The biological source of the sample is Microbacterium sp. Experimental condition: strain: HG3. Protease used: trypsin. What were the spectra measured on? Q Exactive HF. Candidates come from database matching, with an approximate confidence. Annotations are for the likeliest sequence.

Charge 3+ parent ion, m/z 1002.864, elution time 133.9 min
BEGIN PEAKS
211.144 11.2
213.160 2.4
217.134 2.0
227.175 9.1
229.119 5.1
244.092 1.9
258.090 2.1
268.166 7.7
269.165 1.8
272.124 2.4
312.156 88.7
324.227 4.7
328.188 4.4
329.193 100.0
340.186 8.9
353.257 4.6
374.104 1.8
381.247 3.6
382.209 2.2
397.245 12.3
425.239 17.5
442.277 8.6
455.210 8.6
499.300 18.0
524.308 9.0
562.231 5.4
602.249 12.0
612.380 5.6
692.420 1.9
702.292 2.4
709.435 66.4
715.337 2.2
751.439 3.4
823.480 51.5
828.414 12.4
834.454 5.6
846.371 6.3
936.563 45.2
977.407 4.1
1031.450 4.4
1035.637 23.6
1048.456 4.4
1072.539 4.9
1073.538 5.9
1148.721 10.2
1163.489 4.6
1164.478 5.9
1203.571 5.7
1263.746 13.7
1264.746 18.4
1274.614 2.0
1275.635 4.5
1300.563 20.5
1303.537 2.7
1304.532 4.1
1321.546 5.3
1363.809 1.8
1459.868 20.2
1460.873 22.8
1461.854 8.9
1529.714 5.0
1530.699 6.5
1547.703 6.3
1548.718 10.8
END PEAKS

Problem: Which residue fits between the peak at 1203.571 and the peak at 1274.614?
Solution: Gap of 71.043 observed, consistent with residue mass 71.037 for alanine (A).

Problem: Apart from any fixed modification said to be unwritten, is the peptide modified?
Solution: Yes, the peptide carries oxidation on M7.

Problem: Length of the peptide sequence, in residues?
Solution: 28 residues long.

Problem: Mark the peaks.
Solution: int. LP = 211.144, int. IV = 213.160, b2+ = 227.175, int. DI = 229.119, int. ADG = 244.092, int. PLG = 268.166, int. PVD = 312.156, b3+ = 324.227, int. VDI = 328.188, y3+ = 329.193, int. PIE = 340.186, int. PLGI = 381.247, int. NPLG = 382.209, int. PVDI = 425.239, y4+ = 442.277, int. PIED = 455.210, y5+ = 499.300, int. PVDIV = 524.308, int. PFMAD = 562.231, int. PIEDM[Oxidation] = 602.249, y6+ = 612.380, y7+ = 709.435, y8+ = 823.480, b7+ = 828.414, y9+ = 936.563, y10+ = 1035.637, b9+ = 1072.539, b9+ isotope = 1073.538, y11+ = 1148.721, b10+ = 1203.571, y12+ = 1263.746, y12+ isotope = 1264.746, b11+ = 1274.614, y14+ = 1459.868, y14+ isotope = 1460.873, b14-H2O+ = 1529.714, b14+ = 1547.703, b14+ isotope = 1548.718

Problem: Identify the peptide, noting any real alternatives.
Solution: ILPIEDM[Oxidation]PFMADGTPVDIVLNPLGIPGR, probability 99%

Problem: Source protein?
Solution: DNA-directed RNA polymerase subunit beta (NMQ05_03935, A0ACD4B8C8, Microbacterium maritypicum), residues 891 to 918 (shared; other genes: 1).

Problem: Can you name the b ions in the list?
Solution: b2, b3, b7, b9, b10, b11 and b14.

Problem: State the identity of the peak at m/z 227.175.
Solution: Identity of m/z 227.175: b2+ - the first 2 residues (IL), charge 1+.

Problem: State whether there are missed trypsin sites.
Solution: No.